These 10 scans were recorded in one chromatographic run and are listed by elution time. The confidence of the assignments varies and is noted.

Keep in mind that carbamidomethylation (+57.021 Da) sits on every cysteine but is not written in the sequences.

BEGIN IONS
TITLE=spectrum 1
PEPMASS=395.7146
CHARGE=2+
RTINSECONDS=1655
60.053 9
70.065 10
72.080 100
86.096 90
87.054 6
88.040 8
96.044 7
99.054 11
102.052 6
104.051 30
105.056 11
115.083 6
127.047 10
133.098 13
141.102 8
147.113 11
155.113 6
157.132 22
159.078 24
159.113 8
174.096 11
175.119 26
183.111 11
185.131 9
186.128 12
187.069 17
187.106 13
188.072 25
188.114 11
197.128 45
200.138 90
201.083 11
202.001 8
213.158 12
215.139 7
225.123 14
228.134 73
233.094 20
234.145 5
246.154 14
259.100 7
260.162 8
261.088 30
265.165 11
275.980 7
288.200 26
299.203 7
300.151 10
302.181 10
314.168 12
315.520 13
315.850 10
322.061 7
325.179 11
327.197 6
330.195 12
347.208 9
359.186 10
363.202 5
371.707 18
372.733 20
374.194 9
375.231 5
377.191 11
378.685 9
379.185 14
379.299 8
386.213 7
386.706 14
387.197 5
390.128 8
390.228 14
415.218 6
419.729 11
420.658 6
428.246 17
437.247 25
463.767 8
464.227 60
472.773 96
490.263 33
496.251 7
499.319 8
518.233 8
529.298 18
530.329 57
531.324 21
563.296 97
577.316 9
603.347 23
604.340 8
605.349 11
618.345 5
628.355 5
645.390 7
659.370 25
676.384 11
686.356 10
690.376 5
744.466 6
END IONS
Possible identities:
* NLVSMAR, probability 99%
Precursor mass error: -2.6 ppm
Stretches of unproven order: none
Fragment matches: immonium V (72.080), immonium L/I (86.096), a1 (87.054), immonium M (104.051), y1 (175.119), a2 (200.138), b2 (228.134), y2 (246.154), a3 (299.203), b3 (327.197), y3-H2O (359.186), y3 (377.191), prec-H2O++ (386.706), prec-NH3++ (387.197), y4 (464.227), y5 (563.296), y6 (676.384)

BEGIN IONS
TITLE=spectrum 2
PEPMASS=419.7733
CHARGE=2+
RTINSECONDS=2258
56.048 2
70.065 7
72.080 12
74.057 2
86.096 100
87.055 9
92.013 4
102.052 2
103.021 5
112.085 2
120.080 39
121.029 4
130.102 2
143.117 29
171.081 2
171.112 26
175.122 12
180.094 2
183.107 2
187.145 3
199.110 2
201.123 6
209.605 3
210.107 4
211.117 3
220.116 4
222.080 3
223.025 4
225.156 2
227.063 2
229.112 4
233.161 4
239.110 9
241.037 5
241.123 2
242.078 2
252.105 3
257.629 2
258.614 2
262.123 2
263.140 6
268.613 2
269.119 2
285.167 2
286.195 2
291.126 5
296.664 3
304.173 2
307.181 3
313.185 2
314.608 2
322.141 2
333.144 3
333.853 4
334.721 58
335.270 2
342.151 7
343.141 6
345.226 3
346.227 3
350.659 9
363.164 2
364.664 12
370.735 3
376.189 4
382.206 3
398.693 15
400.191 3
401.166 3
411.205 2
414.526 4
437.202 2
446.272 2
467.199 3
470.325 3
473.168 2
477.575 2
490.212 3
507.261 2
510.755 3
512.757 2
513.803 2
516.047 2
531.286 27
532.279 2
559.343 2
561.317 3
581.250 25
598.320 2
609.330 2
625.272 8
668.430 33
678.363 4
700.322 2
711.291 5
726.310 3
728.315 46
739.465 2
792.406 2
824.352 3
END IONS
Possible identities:
* VAPTPLLK, probability 75%
Fragment matches: immonium P (70.065), immonium V (72.080), immonium L/I (86.096), a2 (143.117), b2 (171.112), y5++ (286.195), y6++ (334.721), y4 (470.325), y6 (668.430), y7 (739.465)

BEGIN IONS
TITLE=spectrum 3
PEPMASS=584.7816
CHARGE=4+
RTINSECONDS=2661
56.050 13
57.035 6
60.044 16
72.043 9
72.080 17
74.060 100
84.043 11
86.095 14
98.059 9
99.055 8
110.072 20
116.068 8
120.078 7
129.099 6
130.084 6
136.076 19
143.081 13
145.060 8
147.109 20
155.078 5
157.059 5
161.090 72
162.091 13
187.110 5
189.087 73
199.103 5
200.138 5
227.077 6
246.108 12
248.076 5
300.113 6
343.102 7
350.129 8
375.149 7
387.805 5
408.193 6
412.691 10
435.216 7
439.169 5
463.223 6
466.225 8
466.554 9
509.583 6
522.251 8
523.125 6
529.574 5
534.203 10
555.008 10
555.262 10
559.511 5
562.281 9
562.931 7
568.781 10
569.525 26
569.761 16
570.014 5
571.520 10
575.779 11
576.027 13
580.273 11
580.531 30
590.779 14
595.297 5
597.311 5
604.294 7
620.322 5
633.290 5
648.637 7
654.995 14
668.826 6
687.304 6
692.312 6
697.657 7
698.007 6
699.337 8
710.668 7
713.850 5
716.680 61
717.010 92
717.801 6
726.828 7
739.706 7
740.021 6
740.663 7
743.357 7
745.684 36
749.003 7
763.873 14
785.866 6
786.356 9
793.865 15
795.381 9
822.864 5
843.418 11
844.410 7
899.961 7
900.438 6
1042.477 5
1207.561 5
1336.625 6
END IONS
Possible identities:
* TSGEYLVHNGVHTFACSETVK, probability 95%
Precursor mass error: +3.0 ppm
Stretches of unproven order: H8-H12, T13-T19
Fragment matches: immonium S (60.044), immonium V (72.080), y1++ (74.060), immonium E-H2O (84.043), immonium L/I (86.095), immonium H (110.072), y1-NH3 (130.084), immonium Y (136.076), internal-SG (145.060), a2 (161.090), a2 13C (162.091), b2 (189.087), b3 (246.108), b4 (375.149), b8-H2O++ (435.216), y14+++ (529.574), prec-H2O++++ (580.273), prec-NH3++++ (580.531), b6-H2O (633.290), b19+++ (697.657), y19+++ (716.680), y19+++ 13C (717.010), y20+++ (745.684), y14++ (793.865), y15++ (843.418), y16++ (899.961), y9 (1042.477)

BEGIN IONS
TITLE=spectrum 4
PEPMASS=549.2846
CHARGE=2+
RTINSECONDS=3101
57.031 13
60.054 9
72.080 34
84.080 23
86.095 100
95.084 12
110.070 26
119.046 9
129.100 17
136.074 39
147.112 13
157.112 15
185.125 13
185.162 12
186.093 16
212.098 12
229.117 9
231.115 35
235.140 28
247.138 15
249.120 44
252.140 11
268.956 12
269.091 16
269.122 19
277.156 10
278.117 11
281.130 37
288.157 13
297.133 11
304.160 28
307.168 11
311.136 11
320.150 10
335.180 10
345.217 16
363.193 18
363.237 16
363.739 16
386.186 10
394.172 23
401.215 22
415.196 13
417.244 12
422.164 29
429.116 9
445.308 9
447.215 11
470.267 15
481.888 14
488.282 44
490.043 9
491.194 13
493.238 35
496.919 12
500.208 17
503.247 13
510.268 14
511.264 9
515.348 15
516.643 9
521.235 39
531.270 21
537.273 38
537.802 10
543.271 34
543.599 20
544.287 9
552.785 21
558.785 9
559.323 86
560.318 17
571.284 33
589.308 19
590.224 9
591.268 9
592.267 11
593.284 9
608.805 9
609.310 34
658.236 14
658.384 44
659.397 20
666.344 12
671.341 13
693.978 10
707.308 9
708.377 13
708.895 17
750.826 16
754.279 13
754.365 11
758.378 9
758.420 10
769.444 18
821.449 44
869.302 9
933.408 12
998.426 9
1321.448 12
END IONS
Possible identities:
* EFYVAAIER, probability 99%
Precursor mass error: -0.6 ppm
Stretches of unproven order: E1-F2, E8-R9
Fragment matches: immonium V (72.080), immonium L/I (86.095), immonium Y (136.074), a2 (249.120), y2 (304.160), y3 (417.244), b3-H2O (422.164), y4-H2O (470.267), y4 (488.282), b4-H2O (521.235), y5 (559.323), b5-H2O (592.267), y6 (658.384), y7 (821.449)

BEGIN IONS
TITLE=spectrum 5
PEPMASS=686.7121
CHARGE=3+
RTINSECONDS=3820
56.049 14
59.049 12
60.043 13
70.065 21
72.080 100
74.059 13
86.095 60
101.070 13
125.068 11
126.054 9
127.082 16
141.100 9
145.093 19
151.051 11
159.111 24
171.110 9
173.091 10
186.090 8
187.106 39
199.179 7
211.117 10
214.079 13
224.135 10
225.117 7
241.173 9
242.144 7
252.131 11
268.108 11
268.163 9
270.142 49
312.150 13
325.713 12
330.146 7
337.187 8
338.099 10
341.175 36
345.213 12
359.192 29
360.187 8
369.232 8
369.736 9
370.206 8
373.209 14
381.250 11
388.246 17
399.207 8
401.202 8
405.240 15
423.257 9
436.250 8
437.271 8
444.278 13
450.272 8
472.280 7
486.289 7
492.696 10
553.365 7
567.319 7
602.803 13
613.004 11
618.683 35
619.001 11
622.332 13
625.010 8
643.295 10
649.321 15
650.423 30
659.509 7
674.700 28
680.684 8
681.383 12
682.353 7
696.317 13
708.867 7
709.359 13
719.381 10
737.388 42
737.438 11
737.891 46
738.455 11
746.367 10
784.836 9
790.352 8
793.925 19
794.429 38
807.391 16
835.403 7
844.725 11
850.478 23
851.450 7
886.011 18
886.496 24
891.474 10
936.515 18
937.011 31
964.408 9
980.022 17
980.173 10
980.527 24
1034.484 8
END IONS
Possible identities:
* VSTAILGAEHDNLSPPPLVK, probability 99%
Precursor mass error: -0.6 ppm
Stretches of unproven order: T3-A4, A8-L13, P16-V19
Fragment matches: immonium S (60.043), immonium P (70.065), immonium V (72.080), y1++ (74.059), immonium L/I (86.095), a2 (159.111), b2 (187.106), b3-H2O (270.142), y6++ (325.713), b4 (359.192), y7++ (369.232), internal-STAI (373.209), a5 (444.278), b5 (472.280), y5 (553.365), y6 (650.423), y13++ (708.867), y14++ (737.388), y14++ 13C (737.891), y15++ (793.925), y16++ (850.478), y18++ (936.515), y18++ 13C (937.011), y19++ (980.022), y19++ 13C (980.527)

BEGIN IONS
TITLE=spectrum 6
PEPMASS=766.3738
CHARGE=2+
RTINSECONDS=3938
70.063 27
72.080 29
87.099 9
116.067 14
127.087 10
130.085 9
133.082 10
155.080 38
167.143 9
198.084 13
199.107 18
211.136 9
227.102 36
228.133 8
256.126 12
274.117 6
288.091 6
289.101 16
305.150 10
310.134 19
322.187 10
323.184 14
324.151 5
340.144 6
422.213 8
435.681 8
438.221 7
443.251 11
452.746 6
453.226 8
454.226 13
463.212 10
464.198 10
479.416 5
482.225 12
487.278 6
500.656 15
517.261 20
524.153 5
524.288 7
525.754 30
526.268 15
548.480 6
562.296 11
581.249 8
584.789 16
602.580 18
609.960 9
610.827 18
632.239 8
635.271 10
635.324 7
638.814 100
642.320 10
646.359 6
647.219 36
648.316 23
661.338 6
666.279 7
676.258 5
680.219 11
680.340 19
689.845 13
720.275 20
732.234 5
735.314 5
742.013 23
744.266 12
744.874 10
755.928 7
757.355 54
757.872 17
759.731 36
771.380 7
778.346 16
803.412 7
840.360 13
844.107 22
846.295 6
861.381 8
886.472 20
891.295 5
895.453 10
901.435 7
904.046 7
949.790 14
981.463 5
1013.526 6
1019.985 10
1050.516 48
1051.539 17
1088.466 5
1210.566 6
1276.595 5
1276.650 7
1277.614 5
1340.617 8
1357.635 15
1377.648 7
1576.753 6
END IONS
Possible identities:
* GPTPEPLCQVMFR, probability 99%
Precursor mass error: +0.5 ppm
Stretches of unproven order: G1-P2, P4-E5, P6-V10
Fragment matches: immonium P (70.063), immonium V (72.080), a2 (127.087), b2 (155.080), a3 (228.133), b3 (256.126), y2 (322.187), y3 (453.226), a5 (454.226), b5 (482.225), y8-NH3++ (517.261), y10++ (638.814), y11-H2O++ (680.340), prec-H2O++ (757.355), prec-NH3++ (757.872), y8 (1050.516), b11 (1210.566), y10 (1276.595), b12-NH3 (1340.617), b12 (1357.635), y11 (1377.648)

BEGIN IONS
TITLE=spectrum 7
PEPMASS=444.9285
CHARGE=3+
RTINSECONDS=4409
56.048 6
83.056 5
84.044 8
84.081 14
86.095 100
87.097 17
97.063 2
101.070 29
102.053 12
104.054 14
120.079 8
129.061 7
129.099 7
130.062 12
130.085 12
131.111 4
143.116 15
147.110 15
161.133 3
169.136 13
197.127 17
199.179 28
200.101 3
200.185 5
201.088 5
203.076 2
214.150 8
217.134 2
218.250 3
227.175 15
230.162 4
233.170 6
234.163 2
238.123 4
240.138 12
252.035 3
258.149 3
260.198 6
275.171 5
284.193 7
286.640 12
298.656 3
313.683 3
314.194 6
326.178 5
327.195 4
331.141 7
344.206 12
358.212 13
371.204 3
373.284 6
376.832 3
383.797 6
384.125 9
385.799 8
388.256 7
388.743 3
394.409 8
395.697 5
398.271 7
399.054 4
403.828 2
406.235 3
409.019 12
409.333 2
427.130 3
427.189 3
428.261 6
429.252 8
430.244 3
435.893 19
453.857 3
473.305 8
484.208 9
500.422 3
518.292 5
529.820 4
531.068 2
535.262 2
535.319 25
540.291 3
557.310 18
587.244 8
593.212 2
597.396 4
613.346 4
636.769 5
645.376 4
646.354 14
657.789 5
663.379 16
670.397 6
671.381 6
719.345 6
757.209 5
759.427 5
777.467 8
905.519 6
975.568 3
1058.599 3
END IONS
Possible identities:
* LIMAQIQFLQK, probability 99%
Precursor mass error: +0.1 ppm
Stretches of unproven order: none
Fragment matches: immonium Q-NH3 (84.044), immonium K-NH3 (84.081), immonium L/I (86.095), immonium Q (101.070), immonium M (104.054), immonium F (120.079), y1-NH3 (130.085), y1 (147.110), a2 (199.179), b2 (227.175), y2-NH3 (258.149), y2 (275.171), internal-MAQ (331.141), b3 (358.212), y3 (388.256), y6++ (388.743), b4 (429.252), y4-NH3 (518.292), y4 (535.319), b5-NH3 (540.291), b5 (557.310), y5-NH3 (646.354), y5 (663.379), b6 (670.397), y6-NH3 (759.427), y8 (975.568), b9 (1058.599)

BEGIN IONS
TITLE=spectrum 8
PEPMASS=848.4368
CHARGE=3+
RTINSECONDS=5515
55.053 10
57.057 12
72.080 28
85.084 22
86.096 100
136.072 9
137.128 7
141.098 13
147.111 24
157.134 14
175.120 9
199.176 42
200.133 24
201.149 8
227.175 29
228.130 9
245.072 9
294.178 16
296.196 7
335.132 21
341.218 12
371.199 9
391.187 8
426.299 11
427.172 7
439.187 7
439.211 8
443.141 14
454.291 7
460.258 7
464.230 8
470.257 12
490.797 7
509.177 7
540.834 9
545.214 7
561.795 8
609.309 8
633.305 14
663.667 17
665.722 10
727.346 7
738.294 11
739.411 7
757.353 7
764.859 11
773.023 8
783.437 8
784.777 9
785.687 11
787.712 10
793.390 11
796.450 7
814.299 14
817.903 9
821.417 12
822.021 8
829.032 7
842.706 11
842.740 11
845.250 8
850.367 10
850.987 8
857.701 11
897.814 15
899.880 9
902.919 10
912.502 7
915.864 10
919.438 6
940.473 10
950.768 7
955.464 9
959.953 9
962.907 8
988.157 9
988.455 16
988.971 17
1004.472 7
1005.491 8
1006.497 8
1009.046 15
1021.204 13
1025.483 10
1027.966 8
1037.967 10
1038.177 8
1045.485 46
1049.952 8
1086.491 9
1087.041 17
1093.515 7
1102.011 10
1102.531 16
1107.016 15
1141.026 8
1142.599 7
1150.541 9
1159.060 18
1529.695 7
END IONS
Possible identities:
* LLNINGNYISDEGIDEVKDFFK, probability 90%
Precursor mass error: +11.6 ppm
Stretches of unproven order: S10-E16, V17-F20
Fragment matches: immonium V (72.080), immonium L/I (86.096), y1 (147.111), b2 (227.175), y2 (294.178), internal-GNY (335.132), b3 (341.218), y9-H2O++ (561.795), b7 (739.411), y13++ (764.859), y6 (783.437), y14++ (821.417), prec-NH3+++ (842.740), y15++ (902.919), y16++ (959.953), y17++ (988.455), y18++ (1045.485), y19-NH3++ (1093.515), y19++ (1102.011), y20-NH3++ (1150.541), y20++ (1159.060)

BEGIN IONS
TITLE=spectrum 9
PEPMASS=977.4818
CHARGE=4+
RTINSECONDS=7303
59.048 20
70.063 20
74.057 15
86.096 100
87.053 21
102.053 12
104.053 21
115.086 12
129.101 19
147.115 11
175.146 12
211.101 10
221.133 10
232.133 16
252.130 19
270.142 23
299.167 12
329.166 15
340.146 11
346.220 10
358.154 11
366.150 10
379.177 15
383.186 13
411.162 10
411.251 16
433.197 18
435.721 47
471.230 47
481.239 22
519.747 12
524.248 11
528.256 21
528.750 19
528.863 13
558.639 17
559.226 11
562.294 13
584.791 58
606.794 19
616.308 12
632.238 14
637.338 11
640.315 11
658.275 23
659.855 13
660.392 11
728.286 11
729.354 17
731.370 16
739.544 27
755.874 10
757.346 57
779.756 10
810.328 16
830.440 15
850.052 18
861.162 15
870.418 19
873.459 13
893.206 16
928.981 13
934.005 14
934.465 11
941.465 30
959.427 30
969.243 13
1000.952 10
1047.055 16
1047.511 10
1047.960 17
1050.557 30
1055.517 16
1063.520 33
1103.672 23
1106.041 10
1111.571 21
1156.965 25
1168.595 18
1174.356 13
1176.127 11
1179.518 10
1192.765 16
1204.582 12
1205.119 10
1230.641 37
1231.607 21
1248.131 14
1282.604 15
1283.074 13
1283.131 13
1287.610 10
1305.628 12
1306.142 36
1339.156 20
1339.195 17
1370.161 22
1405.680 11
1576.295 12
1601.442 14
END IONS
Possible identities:
* HAGGFGMVLANLEDSGEELLADSHLLPATMVGQINGDK, probability 90%
Precursor mass error: +1.4 ppm
Stretches of unproven order: H1-M7, S15-E17, L19-L25, P27-T29, G32-I34, N35-D37
Fragment matches: immonium P (70.063), immonium L/I (86.096), immonium M (104.053), y1-H2O (129.101), y1 (147.115), internal-PAT (270.142), y6-NH3++ (329.166), b8++ (379.177), internal-ADSH (411.162), y4 (433.197), b9++ (435.721), b10++ (471.230), y9++ (481.239), b11-NH3++ (519.747), b11++ (528.256), b12++ (584.791), y12-H2O++ (606.794), b13-H2O++ (640.315), b7 (658.275), a8 (729.354), y7 (731.370), b8 (757.346), y8 (830.440), b9 (870.418), b10 (941.465), y20++ (1047.055), b21-H2O++ (1047.511), b11 (1055.517), y21++ (1111.571), b12 (1168.595), y24++ (1248.131), b25++ (1282.604), y25++ (1305.628), b26++ (1339.156), y26++ (1370.161)

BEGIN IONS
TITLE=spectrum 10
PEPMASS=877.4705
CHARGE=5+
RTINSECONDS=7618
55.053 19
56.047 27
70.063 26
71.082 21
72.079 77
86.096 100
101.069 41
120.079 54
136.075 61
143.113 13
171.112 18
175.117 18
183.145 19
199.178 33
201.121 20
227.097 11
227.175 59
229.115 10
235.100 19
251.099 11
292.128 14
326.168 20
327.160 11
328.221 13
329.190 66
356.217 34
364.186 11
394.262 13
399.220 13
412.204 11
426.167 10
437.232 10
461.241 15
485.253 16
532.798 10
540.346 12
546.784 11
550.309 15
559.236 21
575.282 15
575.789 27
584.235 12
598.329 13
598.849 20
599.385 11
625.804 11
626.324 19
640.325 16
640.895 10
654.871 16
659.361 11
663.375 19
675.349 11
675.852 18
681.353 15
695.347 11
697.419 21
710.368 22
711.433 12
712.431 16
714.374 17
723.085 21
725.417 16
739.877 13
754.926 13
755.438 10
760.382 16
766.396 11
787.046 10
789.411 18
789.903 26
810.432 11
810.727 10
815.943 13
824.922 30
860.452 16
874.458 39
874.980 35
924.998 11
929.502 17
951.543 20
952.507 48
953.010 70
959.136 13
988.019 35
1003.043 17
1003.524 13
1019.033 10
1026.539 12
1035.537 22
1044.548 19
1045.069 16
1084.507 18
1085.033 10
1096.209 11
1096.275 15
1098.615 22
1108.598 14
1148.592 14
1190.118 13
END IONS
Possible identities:
* LLEPIKEQFPIISYADFYQLAGVVAVEVTGGPEVPFHPGR, probability 99%
Precursor mass error: +3.9 ppm
Stretches of unproven order: P4-Q8, Y14-D16, G22-V23, V28-T29, P32-V34, P35-H37, P38-G39
Fragment matches: immonium P (70.063), immonium V (72.079), immonium L/I (86.096), immonium Q (101.069), immonium F (120.079), immonium Y (136.075), internal-VA (171.112), y1 (175.117), a2 (199.178), internal-IS (201.121), b2 (227.175), internal-VE (229.115), internal-YQ (292.128), internal-PEV (326.168), a3 (328.221), y3 (329.190), b3 (356.217), internal-ISY (364.186), internal-VAVE (399.220), internal-DFY (426.167), y8-NH3++ (461.241), y10++ (546.784), y11++ (575.282), b10++ (598.329), b11++ (654.871), y13++ (675.349), y13++ 13C (675.852), y6 (710.368), b12++ (711.433), y14++ (739.877), b13++ (754.926), y15++ (789.411), y16++ (824.922), y17++ (874.458), b16++ (929.502), b8 (951.543), y19++ (952.507), y19++ 13C (953.010), y27+++ (959.136), y20++ (988.019), b17++ (1003.043), y9 (1035.537), y21++ (1044.548), b9 (1098.615), y22++ (1108.598), b19++ (1148.592), y23++ (1190.118)

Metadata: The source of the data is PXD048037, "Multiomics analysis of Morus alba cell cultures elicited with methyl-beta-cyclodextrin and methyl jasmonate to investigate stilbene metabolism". The sample comes from Morus alba. Recorded for this sample: material: suspension culture cells; extract: total protein, phenol extraction, tryptic digest. Protease used: trypsin. The peptide ions were fragmented by CID; the mass spectrometer was 6550 iFunnel Q-TOF LC/MS.